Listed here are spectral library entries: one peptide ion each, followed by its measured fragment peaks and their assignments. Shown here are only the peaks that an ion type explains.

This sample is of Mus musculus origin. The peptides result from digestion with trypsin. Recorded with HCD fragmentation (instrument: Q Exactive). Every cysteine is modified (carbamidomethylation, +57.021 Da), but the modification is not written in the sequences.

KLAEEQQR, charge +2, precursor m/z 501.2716
BEGIN PEAKS
158.093 : 88 y1-NH3
175.119 : 151 y1
224.174 : 100 b2-H2O
242.185 : 98 b2
371.675 : 118 y6-H2O(2+)
492.749 : 169 parent-NH3(2+)
560.280 : 120 y4
689.312 : 243 y5
742.345 : 460 y6-H2O
743.332 : 179 y6-NH3
760.356 : 999 y6
827.429 : 272 b7
855.424 : 265 y7-H2O
873.441 : 592 y7
END PEAKS
Confidence: 95%